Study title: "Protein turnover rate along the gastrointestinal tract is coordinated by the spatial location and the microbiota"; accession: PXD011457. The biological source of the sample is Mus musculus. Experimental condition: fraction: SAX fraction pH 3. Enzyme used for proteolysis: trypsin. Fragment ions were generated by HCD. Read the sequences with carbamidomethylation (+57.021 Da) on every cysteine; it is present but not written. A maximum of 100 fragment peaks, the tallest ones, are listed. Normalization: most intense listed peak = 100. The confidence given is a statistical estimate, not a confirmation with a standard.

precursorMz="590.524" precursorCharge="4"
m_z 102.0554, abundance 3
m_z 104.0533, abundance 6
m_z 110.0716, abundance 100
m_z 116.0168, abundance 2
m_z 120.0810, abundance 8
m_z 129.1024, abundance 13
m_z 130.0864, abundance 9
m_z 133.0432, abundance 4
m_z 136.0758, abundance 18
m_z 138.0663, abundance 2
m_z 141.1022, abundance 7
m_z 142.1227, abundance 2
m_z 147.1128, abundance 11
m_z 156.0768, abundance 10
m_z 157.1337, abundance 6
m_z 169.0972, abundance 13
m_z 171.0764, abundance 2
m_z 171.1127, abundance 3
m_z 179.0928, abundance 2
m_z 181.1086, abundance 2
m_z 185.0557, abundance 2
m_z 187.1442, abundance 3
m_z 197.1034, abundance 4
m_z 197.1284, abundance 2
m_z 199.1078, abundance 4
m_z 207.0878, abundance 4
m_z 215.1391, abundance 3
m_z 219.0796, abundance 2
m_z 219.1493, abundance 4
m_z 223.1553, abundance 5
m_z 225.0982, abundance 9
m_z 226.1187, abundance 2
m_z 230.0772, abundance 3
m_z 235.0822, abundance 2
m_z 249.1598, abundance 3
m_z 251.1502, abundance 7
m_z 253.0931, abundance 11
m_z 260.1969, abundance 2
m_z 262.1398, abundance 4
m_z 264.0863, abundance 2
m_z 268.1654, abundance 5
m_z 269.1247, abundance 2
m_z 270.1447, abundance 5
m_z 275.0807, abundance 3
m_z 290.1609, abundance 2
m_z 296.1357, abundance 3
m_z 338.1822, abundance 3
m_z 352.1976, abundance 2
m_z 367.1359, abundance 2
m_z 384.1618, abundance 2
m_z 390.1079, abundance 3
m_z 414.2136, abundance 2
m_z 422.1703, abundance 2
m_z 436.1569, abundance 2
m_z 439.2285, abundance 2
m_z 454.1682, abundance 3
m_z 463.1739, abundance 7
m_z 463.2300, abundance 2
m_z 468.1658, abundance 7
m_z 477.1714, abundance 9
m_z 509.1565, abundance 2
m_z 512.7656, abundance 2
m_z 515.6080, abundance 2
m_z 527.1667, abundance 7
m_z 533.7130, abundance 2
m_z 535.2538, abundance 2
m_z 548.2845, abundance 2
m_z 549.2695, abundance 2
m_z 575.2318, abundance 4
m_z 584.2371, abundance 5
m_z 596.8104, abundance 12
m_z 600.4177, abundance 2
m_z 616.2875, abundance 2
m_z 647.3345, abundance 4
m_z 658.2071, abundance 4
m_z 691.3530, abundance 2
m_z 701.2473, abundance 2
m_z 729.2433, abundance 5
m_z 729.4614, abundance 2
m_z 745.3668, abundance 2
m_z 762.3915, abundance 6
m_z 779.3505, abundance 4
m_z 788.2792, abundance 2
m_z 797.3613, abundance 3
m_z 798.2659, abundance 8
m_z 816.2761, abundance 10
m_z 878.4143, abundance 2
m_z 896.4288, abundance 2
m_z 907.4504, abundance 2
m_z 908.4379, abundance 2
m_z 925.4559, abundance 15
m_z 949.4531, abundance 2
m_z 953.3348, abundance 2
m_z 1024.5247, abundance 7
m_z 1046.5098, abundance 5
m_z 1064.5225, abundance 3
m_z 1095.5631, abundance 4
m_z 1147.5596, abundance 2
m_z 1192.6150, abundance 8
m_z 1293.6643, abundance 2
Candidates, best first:
#1 HN[+0.9840]NCMASHLTPAVYARLCDK - probable, 95%
Mods: deamidation on N2
Molecular formula: C98H155N31O31S3
Monoisotopic mass: 2358.0667 Da
Bond coverage: 18 of 19
Source protein: Creatine kinase U-type, mitochondrial (Ckmt1, P30275)
Location: 60-79
Protein's organism: Mus musculus
Observed mass: 2358.067 Da
Marked peaks: 147.1128: y1+, 262.1398: y2+, 422.1703: y3+, 535.2538: y4+, 691.3530: y5+, 762.3915: y6+, 925.4559: y7+, 463.2300: y7++, 1024.5247: y8+, 512.7656: y8++, 1095.5631: y9+, 548.2845: y9++, 1192.6150: y10+, 596.8104: y10++, 1293.6643: y11+, 647.3345: y11++, 253.0931: b2+, 367.1359: b3+, 527.1667: b4+, 264.0863: b4++, 658.2071: b5+, 729.2433: b6+, 816.2761: b7+, 953.3348: b8+, 477.1714: b8++, 533.7130: b9++, 584.2371: b10++, 129.1024: y1-H2O+, 130.0864: y1-NH3+, 745.3668: y6-NH3+, 907.4504: y7-H2O+, 908.4379: y7-NH3+, 235.0822: b2-H2O+, 509.1565: b4-H2O+, 798.2659: b7-H2O+, 468.1658: b8-H2O++, 575.2318: b10-H2O++, 225.0982: a2+, 701.2473: a6+, 788.2792: a7+, 141.1022: int PA-CO, 169.0972: int PA, 171.1127: int AV, 187.1442: int LT-CO, 197.1284: int LT-H2O, 199.1078: int TP, 215.1391: int LT, 223.1553: int HL-CO, 230.0772: int N[+0.9840]N, 251.1502: int HL, 268.1654: int PAV, 270.1447: int TPA, 275.0807: int NC, 296.1357: int ASH, 338.1822: int SHL, 352.1976: int HLT, 390.1079: int N[+0.9840]NC, 439.2285: int SHLT, 104.0533: immonium M, 110.0716: immonium H, 133.0432: immonium C(cam), 136.0758: immonium Y